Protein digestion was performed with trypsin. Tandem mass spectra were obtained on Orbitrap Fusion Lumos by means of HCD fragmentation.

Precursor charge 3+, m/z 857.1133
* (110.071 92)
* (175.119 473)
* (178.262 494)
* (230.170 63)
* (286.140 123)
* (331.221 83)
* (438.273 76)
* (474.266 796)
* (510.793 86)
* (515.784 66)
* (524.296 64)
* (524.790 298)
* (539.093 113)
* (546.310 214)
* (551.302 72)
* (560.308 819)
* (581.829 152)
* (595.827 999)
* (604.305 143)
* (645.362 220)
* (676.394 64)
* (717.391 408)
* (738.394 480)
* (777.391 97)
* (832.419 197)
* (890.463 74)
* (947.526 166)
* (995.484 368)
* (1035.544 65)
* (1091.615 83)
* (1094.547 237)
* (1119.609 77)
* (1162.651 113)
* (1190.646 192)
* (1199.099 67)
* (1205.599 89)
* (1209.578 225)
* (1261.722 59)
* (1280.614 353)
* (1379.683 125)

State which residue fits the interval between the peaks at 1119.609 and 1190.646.
The gap equals 71.037 and corresponds to alanine (A), which has a residue mass of 71.037.

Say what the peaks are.
175.119: y1
286.140: internal VAD
474.266: b7++
515.784: b8-H2O++
524.790: b8++
551.302: b9-H2O++
560.308: b9++
595.827: b10++
604.305: y5
645.362: b11++
717.391: y6
738.394: b13++
832.419: y7
947.526: b7
995.484: y8
1091.615: a9
1094.547: y9
1119.609: b9
1162.651: a10
1190.646: b10
1209.578: y10
1280.614: y11
1379.683: y12

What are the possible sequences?
* (+304.21)-RGTGGVDTAAVADVYDISNIDR	0.99